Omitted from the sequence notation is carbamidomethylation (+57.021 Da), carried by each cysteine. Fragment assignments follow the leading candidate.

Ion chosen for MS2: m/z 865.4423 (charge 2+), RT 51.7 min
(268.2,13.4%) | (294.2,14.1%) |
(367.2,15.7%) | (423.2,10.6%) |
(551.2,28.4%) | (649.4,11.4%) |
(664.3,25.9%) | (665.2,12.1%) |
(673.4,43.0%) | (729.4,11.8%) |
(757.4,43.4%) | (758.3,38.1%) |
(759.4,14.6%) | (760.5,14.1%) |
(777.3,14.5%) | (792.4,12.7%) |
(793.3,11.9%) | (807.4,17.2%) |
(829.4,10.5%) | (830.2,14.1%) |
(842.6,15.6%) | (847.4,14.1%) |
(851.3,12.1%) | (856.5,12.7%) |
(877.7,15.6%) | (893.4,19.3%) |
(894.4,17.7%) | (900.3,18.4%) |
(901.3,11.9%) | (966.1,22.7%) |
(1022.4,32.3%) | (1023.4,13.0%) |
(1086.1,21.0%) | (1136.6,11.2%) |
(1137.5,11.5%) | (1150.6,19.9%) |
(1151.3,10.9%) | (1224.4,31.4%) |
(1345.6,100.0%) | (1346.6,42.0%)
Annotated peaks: 649.4 (y5+), 777.3 (y6+ +Q), 1345.6 (y11+), 673.4 (y11++), 830.2 (y14++ +LTV), 268.2 (b3-H2O+), 367.2 (b4-H2O+), 807.4 (b8-H2O+), 856.5 (prec-H2O++), 1346.6 (y11+ isotope)
Candidate peptides:
1. ALTVPELTQQM[Oxidation]FDSK[Label:13C(6)]: likely
Observed mass: 1728.870 Da

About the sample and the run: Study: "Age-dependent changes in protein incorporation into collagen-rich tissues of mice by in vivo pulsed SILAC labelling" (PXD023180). Taxonomy: Mus musculus. Peptides were produced with trypsin as the protease. Fragmentation method: CID. Fragments were measured at unit resolution, so match them within 0.5 m/z.